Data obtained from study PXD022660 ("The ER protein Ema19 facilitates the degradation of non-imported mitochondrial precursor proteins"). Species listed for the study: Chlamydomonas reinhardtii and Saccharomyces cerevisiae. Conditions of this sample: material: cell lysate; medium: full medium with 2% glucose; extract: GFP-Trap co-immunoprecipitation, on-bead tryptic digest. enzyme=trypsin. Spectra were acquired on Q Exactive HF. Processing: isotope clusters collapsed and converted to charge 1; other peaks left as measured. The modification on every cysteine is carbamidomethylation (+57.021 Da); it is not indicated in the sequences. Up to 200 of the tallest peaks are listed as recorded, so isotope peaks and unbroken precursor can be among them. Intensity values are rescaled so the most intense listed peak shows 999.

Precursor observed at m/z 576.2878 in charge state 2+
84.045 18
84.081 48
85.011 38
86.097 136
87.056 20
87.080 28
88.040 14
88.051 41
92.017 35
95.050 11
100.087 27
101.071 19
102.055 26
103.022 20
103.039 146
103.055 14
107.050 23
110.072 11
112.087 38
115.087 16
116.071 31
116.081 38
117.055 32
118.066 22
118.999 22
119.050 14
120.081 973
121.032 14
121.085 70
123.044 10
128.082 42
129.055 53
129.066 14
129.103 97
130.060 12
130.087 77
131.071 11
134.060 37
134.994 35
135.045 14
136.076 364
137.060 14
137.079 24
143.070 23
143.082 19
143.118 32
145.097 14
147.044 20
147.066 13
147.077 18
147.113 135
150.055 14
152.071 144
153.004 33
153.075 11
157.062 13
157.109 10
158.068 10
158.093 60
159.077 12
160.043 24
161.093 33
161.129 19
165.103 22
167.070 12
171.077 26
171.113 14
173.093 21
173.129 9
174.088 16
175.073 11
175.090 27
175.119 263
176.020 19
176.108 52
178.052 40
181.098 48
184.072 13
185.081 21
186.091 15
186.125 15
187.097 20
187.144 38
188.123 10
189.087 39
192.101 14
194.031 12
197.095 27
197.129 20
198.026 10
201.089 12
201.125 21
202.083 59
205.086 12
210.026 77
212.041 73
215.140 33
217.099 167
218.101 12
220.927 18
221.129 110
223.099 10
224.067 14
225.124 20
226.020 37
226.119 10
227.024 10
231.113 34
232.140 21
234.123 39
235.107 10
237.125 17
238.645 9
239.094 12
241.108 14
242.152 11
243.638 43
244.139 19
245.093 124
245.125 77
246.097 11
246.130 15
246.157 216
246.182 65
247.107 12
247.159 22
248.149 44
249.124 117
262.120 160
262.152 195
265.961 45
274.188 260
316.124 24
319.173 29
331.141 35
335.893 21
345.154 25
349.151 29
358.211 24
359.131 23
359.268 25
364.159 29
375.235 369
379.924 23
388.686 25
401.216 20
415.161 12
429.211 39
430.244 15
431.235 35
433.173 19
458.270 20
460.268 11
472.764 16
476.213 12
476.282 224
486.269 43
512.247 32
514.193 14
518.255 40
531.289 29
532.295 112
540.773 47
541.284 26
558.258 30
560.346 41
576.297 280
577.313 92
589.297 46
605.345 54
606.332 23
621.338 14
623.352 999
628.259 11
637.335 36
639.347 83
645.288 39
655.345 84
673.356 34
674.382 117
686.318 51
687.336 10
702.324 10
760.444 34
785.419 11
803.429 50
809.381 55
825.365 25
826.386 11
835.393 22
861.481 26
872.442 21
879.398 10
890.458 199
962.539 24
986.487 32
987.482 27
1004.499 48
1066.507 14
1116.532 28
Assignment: FNSENSNIVK
Probability correct: 99%
Share of listed intensity explained: 25%
Cleavages seen: 8 of 9
Measured neutral mass: 1150.561 Da
Residues the ladder does not order: S6-N7
Peaks accounted for: y1 = 147.113 | y2 = 246.182 | y3 = 359.268 | y5 = 560.346 | y6 = 674.382 | y7 = 803.429 | y8 = 890.458 | y9 = 1004.499 | b2 = 262.120 | b3 = 349.151 | y1-H2O = 129.103 | y1-NH3 = 130.087 | y7-H2O = 785.419 | y8-H2O = 872.442 | y9-H2O = 986.487 | b2-NH3 = 245.093 | b3-H2O = 331.141 | a2 = 234.123 | int. NSN = 316.124 | int. NSNI = 429.211 | imm. E-H2O = 84.045 | imm. K-NH3 = 84.081 | imm. L/I = 86.097 | imm. N = 87.056 | imm. E = 102.055 | imm. F = 120.081 | imm. F iso1 = 121.085 | b2-NH3 iso1 = 246.097 | y9-H2O iso1 = 987.482